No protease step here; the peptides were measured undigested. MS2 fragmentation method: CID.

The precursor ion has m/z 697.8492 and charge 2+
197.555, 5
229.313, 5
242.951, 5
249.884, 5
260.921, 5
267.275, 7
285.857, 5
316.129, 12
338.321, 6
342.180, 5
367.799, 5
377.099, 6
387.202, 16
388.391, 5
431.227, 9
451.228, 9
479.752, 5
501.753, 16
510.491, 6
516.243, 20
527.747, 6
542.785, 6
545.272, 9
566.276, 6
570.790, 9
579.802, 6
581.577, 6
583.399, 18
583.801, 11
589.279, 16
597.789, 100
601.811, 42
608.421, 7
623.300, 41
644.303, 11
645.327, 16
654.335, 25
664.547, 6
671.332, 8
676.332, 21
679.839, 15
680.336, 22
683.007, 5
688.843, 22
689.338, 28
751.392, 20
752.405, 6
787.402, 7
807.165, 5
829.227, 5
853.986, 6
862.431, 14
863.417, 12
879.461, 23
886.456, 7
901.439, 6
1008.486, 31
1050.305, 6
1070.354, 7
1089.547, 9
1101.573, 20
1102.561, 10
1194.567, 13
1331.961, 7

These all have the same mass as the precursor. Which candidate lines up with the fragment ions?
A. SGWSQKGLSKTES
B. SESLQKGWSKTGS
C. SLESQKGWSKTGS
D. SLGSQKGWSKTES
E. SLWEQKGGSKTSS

Answer: E (SLWEQKGGSKTSS).

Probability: 99%
Ion assignments: 316.129 int. WE; 387.202 b3; 431.227 y9-H2O++; 516.243 b4; 566.276 y6; 589.279 y11-NH3++; 597.789 y11++; 601.811 b11++; 623.300 y7; 644.303 b5; 645.327 b12++; 654.335 y12++; 688.843 precursor-H2O++; 689.338 precursor-NH3++; 751.392 y8; 862.431 y9-NH3; 879.461 y9; 886.456 b8; 1008.486 y10; 1101.573 b10; 1194.567 y11